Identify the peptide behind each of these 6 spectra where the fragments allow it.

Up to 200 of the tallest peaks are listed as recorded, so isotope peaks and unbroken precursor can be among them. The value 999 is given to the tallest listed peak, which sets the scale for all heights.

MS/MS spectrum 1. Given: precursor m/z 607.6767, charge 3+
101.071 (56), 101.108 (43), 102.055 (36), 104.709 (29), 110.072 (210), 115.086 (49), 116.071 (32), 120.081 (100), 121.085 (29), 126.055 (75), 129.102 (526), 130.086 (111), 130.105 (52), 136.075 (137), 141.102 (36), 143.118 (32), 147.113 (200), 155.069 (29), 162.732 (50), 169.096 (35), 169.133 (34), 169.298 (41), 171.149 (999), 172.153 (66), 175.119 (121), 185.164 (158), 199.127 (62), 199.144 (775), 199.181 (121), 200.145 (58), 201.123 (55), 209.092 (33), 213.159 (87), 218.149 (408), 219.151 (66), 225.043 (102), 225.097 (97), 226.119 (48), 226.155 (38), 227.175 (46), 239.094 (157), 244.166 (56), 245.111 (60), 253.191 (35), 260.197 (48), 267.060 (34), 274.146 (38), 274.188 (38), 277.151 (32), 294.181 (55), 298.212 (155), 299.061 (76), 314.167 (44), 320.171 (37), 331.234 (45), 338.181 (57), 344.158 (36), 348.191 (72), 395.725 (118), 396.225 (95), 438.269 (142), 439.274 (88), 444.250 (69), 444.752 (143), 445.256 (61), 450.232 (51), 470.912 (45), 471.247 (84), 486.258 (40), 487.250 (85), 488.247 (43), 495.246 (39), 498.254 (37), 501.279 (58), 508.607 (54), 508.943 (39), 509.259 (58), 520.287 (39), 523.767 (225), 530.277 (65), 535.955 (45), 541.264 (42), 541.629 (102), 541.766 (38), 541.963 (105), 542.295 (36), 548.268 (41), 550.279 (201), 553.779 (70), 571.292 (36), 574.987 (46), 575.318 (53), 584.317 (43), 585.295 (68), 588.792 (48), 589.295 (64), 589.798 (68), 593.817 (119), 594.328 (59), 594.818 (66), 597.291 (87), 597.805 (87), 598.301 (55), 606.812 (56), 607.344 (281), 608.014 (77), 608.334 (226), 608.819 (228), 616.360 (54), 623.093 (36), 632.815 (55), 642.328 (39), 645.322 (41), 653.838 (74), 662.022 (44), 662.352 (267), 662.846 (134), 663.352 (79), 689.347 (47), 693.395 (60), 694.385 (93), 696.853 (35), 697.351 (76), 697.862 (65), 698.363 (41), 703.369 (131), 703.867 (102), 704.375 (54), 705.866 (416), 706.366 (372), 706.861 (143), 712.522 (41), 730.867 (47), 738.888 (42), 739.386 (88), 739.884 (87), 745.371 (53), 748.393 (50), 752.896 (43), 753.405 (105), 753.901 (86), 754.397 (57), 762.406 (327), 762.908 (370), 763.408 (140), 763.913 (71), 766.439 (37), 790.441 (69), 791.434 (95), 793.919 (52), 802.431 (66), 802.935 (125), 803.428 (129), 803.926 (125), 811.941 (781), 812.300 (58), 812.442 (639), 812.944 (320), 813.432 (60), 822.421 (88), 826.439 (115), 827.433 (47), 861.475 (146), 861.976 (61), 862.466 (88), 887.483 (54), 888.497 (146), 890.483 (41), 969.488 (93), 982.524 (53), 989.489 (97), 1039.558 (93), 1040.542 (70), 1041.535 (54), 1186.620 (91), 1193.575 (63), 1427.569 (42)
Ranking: unassigned

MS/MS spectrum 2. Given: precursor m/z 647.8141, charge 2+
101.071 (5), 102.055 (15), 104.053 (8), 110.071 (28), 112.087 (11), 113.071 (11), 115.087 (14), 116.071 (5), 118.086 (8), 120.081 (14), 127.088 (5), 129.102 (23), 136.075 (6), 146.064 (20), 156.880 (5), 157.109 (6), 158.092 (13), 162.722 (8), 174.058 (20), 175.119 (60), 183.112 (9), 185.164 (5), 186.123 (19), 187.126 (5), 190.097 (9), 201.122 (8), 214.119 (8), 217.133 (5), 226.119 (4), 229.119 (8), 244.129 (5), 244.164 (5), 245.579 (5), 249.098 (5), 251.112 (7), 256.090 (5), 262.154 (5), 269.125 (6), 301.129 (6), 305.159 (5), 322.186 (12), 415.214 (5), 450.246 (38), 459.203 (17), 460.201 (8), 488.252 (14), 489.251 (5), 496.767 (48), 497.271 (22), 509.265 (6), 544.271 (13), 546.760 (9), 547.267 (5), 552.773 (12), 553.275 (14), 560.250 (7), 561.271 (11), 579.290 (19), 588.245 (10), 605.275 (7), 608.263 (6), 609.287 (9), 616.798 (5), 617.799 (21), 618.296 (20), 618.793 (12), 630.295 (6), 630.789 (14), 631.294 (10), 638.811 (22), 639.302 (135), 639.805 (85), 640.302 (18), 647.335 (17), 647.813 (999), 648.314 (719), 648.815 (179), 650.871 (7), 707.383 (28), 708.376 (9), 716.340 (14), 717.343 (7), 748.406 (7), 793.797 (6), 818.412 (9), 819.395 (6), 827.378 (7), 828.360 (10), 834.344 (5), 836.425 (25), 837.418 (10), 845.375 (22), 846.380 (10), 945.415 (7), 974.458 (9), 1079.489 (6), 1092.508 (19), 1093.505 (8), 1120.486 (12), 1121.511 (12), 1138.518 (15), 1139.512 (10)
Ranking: unassigned

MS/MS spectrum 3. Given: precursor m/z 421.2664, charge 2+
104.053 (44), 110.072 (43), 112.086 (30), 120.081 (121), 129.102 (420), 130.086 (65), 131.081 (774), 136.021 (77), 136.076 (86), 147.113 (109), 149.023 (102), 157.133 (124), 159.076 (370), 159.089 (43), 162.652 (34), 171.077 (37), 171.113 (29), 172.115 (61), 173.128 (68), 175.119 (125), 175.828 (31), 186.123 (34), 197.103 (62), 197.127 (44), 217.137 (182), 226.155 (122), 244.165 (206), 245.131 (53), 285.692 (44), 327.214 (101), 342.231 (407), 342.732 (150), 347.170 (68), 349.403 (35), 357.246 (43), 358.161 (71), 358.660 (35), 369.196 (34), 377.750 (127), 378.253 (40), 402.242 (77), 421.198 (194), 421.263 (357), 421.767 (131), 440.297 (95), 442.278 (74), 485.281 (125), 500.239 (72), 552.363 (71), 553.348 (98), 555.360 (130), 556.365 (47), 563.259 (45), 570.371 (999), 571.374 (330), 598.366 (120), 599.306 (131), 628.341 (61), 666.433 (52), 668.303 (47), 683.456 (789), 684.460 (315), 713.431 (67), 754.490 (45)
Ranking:
1. ASRK[+42.0106]LPK - unlikely, 30%
Peaks accounted for: imm(R-NH3) at 112.086, y1-H2O at 129.102, y1-NH3 at 130.086, a2 at 131.081, y1 at 147.113, b2 at 159.076, y2-H2O at 226.155, y2 at 244.165, int RK[+42.0106] at 327.214, y5 2+ at 342.231, y5 2+ M+1 at 342.732, y3 at 357.246, p 2+ at 421.263, p 2+ M+1 at 421.767, int RK[+42.0106]L at 440.297, b4 at 485.281, a5 at 570.371, a5 M+1 at 571.374, b5 at 598.366, y5-NH3 at 666.433, y5 at 683.456, y5 M+1 at 684.460

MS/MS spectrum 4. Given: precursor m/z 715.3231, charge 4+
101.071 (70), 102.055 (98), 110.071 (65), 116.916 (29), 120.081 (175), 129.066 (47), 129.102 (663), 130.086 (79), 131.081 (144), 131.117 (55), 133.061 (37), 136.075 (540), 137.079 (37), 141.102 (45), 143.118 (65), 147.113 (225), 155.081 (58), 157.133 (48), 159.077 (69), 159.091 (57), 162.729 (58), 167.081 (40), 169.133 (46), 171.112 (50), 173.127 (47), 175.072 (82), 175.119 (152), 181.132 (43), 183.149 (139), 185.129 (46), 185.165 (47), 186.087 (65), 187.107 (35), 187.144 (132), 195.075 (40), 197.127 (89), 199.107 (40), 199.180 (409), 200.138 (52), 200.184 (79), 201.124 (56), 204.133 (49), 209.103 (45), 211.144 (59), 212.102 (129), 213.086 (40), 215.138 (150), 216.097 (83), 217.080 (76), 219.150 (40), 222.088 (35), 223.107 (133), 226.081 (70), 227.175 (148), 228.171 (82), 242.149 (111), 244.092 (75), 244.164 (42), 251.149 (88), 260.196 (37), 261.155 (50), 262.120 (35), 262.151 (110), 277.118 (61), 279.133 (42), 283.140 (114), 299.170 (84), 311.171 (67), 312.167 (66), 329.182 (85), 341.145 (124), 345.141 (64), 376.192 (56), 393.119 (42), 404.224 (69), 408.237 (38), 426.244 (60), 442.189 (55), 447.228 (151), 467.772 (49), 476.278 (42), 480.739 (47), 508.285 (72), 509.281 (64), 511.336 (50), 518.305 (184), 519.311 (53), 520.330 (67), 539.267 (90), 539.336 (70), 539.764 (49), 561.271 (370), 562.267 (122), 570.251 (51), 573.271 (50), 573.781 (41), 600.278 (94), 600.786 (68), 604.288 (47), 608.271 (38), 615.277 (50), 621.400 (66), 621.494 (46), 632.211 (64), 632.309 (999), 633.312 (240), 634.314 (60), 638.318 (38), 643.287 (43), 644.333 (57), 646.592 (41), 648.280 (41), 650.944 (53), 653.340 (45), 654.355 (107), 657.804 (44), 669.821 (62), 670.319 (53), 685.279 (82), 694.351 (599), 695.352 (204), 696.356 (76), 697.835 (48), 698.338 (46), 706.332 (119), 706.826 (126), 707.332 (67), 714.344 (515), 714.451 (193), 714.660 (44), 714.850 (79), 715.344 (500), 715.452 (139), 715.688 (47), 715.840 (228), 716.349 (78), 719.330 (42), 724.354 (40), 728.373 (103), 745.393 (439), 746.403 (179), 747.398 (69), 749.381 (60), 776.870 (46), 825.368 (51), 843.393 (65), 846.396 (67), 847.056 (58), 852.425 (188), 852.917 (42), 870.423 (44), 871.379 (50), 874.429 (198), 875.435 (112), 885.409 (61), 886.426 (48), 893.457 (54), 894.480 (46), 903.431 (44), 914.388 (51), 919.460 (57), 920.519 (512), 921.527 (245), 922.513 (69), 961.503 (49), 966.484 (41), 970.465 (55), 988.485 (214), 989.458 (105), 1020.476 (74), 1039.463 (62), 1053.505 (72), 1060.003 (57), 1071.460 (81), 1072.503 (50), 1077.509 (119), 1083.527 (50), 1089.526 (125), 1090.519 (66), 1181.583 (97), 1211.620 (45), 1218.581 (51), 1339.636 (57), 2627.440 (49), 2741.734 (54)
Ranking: no peptide assigned

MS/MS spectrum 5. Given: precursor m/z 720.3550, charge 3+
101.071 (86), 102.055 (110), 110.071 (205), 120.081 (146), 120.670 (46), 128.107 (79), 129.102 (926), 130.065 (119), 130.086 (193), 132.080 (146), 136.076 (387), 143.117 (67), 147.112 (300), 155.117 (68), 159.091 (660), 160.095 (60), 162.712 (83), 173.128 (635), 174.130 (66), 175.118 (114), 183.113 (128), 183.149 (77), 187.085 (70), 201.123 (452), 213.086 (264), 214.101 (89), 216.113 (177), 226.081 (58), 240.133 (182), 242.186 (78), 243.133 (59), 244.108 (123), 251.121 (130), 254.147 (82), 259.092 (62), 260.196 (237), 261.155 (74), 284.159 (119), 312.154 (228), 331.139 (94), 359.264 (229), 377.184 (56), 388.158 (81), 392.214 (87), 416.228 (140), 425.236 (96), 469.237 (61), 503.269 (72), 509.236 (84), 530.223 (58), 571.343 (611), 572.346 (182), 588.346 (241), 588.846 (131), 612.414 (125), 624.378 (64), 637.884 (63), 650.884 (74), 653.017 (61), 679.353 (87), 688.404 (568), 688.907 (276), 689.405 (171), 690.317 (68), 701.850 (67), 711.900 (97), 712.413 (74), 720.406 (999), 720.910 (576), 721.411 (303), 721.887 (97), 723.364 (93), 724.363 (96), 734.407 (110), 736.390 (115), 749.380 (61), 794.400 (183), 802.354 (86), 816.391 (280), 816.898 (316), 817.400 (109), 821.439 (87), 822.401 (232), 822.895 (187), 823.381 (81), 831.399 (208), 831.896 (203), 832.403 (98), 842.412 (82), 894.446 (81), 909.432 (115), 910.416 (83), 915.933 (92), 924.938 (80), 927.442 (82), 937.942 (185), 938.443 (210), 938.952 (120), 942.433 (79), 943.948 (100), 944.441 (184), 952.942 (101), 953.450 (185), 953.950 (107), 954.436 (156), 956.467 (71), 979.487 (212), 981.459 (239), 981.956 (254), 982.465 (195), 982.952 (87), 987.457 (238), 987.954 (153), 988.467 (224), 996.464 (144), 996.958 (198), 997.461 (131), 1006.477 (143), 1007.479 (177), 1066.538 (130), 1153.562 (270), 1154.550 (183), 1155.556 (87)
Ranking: unidentified

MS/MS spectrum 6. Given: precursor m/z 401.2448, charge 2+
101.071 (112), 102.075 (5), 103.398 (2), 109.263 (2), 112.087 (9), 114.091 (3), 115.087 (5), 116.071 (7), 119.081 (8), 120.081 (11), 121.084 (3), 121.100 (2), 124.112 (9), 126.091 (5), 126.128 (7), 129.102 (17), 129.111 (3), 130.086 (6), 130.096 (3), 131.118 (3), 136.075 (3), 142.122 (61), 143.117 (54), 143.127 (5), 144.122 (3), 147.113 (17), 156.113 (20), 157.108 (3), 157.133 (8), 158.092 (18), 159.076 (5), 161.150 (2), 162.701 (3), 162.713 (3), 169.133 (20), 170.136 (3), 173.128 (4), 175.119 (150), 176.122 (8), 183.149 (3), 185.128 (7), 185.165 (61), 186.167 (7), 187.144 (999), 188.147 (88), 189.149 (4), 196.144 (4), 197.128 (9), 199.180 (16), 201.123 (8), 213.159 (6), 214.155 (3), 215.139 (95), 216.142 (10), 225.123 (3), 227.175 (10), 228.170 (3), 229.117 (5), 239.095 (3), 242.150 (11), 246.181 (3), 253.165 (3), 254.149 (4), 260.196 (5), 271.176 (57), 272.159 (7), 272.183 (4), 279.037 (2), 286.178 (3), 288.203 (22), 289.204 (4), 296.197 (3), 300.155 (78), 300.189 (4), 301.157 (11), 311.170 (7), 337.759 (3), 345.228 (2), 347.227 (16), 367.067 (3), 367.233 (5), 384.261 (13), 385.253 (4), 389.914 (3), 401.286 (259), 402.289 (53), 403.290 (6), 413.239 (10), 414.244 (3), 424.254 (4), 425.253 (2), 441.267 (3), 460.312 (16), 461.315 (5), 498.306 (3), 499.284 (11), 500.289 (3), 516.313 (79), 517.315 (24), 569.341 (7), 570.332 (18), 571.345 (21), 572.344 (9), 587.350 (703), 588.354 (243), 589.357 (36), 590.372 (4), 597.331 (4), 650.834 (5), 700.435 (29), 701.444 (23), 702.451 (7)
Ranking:
1. TIADIIR - probable, 85%
Share of listed intensity explained: 74%
Residues the ladder does not order: D4-I5
Peaks accounted for: imm(R-NH3) at 112.087, y1-H2O at 157.108, int IA-CO at 157.133, y1-NH3 at 158.092, y1 at 175.119, y1 M+1 at 176.122, int IA at 185.128, a2 at 187.144, a2 M+1 at 188.147, a2 M+2 at 189.149, b2-H2O at 197.128, int II-CO at 199.180, int DI-CO at 201.123, b2 at 215.139, b2 M+1 at 216.142, int II at 227.175, int DI at 229.117, y2-NH3 at 271.176, b3 at 286.178, y2 at 288.203, y2 M+1 at 289.204, int IAD at 300.155, int IAD M+1 at 301.157, y3-NH3 at 384.261, int IADI at 413.239, int IADI M+1 at 414.244, y4-H2O at 498.306, y4-NH3 at 499.284, y4-NH3 M+1 at 500.289, y4 at 516.313, y4 M+1 at 517.315, y5-H2O at 569.341, y5 at 587.350, y5 M+1 at 588.354, y5 M+2 at 589.357, y6 at 700.435, y6 M+1 at 701.444, y6 M+2 at 702.451

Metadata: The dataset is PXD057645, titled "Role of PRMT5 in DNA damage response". The sample derives from Homo sapiens. The protease used was trypsin. The instrument in this experiment was Orbitrap Exploris 240; ions were fragmented by HCD.